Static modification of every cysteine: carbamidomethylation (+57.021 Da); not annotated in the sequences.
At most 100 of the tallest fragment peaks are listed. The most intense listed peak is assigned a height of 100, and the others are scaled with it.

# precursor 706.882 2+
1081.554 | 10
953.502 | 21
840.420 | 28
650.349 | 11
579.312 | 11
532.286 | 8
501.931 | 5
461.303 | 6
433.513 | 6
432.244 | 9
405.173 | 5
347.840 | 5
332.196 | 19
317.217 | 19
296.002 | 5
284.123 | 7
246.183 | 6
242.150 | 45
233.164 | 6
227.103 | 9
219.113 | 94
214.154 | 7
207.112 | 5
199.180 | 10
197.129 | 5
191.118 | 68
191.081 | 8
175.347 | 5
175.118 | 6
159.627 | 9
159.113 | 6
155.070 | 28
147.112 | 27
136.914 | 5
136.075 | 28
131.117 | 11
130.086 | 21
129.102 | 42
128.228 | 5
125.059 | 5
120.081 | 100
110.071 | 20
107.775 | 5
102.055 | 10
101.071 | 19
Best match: AFIQLW(+3.99)AFDAVK
Certainty: fairly confident
Formula: C69H101N15O17
Theoretical neutral mass: 1411.7500 Da
Cleavages seen: 10 of 11
Species: Homo sapiens
Precursor neutral mass: 1411.749 Da
Fragment assignments:
120.081,immonium F
219.113,b2
191.118,a2
242.150,int. IQ
129.102,y1-H2O
840.420,y7
147.112,y1
130.086,y1-NH3
953.502,y8
101.071,immonium Q
332.196,b3
317.217,y3
579.312,y5
650.349,y6
1081.554,y9
432.244,y4
532.286,y9-H2O²⁺
214.154,int. IQ-CO
246.183,y2
405.173,int. AFDA

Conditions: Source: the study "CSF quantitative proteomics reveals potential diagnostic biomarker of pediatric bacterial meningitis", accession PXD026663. The sample was prepared from Homo sapiens. Recorded for this sample: material: cerebrospinal fluid. Proteolysis was carried out with trypsin. The mass spectrometer was Q Exactive. Peaks come from MaxQuant's processed lists, in which most multiply charged fragments are given as 1+.